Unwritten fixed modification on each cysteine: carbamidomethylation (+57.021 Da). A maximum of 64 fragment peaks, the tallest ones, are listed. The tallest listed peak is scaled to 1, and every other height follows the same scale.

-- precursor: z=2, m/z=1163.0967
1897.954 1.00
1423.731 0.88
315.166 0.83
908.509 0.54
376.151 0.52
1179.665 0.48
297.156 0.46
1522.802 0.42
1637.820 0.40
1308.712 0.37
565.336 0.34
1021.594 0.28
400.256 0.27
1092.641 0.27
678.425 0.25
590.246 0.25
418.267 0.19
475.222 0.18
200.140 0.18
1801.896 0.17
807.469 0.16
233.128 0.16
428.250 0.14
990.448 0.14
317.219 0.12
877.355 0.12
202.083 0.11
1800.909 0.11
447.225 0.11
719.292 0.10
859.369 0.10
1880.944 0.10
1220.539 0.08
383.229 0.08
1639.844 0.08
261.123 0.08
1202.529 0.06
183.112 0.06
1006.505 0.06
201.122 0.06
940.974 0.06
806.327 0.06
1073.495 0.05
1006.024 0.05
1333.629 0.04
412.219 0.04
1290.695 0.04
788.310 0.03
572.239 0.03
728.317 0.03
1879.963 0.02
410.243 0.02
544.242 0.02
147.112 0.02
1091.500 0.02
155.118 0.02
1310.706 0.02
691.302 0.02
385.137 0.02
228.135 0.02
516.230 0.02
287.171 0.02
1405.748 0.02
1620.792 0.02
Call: ISNLPYDVDESAITELFTGLK - high
Elemental formula: C105H165N23O36 | Share of listed intensity explained: 87% | Protein: Eukaryotic translation initiation factor 4B (LOC113503740, A0A7E5WMP7) | Termini: one end was not made by the enzyme | Order not fixed by the main ion series: I1-S2, G19-L20
Explained peaks:
1897.954 1.00 <y17>
1423.731 0.88 <y13>
315.166 0.83 <b3>
908.509 0.54 <y8>
376.151 0.52 <internal PYD>
1179.665 0.48 <y11>
297.156 0.46 <b3-18>
1522.802 0.42 <y14>
1637.820 0.40 <y15>
1308.712 0.37 <y12>
565.336 0.34 <y5>
1021.594 0.28 <y9>
400.256 0.27 <y4-18>
1092.641 0.27 <y10>
678.425 0.25 <y6>
590.246 0.25 <internal PYDVD>
418.267 0.19 <y4>
475.222 0.18 <internal PYDV>
200.140 0.18 <internal NL-28>
1801.896 0.17 <?>
807.469 0.16 <y7>
233.128 0.16 <internal PY-28>
428.250 0.14 <b4>
990.448 0.14 <?>
317.219 0.12 <y3>
877.355 0.12 <?>
202.083 0.11 <internal SN>
1800.909 0.11 <y16>
447.225 0.11 <?>
719.292 0.10 <internal PYDVDE>
859.369 0.10 <?>
1880.944 0.10 <y17-17>
1220.539 0.08 <?>
383.229 0.08 <?>
1639.844 0.08 <?>
261.123 0.08 <internal PY>
1202.529 0.06 <?>
183.112 0.06 <b2-18>
1006.505 0.06 <?>
201.122 0.06 <b2>
940.974 0.06 <y17-17^2>
806.327 0.06 <?>
1073.495 0.05 <?>
1006.024 0.05 <y18^2>
1333.629 0.04 <?>
412.219 0.04 <internal SNLP>
1290.695 0.04 <y12-18>
788.310 0.03 <?>
572.239 0.03 <?>
728.317 0.03 <?>
1879.963 0.02 <y17-18>
410.243 0.02 <b4-18>
544.242 0.02 <?>
147.112 0.02 <y1>
1091.500 0.02 <?>
155.118 0.02 <?>
1310.706 0.02 <?>
691.302 0.02 <?>
385.137 0.02 <?>
228.135 0.02 <internal NL>
516.230 0.02 <?>
287.171 0.02 <a3>
1405.748 0.02 <y13-18>
1620.792 0.02 <y15-17>

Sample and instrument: The study covers Spodoptera frugiperda and Trichoplusia ni. The sample: strain: High Five; material: cells; extract: tryptic peptides, high pH reversed-phase prefractionated; method: MaxQuant Andromeda peak list, HCD FTMS. Peptides were produced with trypsin as the protease. These are deconvoluted peaks, so an ion of higher charge, the precursor included, can appear at its 1+ m/z.